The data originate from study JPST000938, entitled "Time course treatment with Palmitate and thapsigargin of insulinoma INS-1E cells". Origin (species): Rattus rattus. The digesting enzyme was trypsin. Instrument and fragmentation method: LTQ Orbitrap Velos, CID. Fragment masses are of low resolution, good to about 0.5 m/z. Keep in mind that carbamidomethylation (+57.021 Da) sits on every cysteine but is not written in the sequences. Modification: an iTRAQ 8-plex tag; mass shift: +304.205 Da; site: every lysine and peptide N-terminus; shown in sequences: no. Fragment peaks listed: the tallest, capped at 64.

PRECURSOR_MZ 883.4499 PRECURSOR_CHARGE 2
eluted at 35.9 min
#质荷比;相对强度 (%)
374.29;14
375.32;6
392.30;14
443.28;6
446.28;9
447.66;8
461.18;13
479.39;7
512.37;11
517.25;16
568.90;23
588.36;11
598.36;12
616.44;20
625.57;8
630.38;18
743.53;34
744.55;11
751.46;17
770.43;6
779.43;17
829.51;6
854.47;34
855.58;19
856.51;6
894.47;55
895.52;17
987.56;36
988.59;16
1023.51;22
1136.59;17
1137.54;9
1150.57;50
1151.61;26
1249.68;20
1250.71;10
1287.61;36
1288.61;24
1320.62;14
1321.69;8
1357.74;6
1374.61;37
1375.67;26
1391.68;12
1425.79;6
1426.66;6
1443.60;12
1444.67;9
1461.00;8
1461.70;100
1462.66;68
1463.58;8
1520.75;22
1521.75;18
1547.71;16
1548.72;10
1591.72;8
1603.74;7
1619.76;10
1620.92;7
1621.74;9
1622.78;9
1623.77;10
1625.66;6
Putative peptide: SSHYDELLAAEAR
Confidence in the match: very strong, 99%
Not ruled out: none close
PTMs: only the fixed ones
Molecular formula: C69[13C]7H120N21[15N]O26
Calculated monoisotopic mass: 1764.8949 Da
Cleavages seen: 12 of 12
From protein: Staphylococcal nuclease domain-containing protein 1 (Snd1, Q66X93)
Residues: 472-484
Measured neutral mass: 1764.885 Da
Matched peaks: 392.30 = b1, 446.28 = y4, 479.39 = b2, 512.37 = b6++, 517.25 = y5, 568.90 = b7++, 588.36 = a3, 598.36 = b3-H2O, 616.44 = b3, 625.57 = b8++, 630.38 = y6, 743.53 = y7, 744.55 = y7 13C, 751.46 = a4, 779.43 = b4, 894.47 = b5, 895.52 = b5 13C, 987.56 = y9, 988.59 = y9 13C, 1023.51 = b6, 1136.59 = b7, 1137.54 = b7 13C, 1150.57 = y10, 1151.61 = y10 13C, 1249.68 = b8, 1250.71 = b8 13C, 1287.61 = y11, 1288.61 = y11 13C, 1320.62 = b9, 1321.69 = b9 13C, 1357.74 = y12-NH3, 1374.61 = y12, 1375.67 = y12 13C, 1391.68 = b10, 1520.75 = b11, 1521.75 = b11 13C, 1591.72 = b12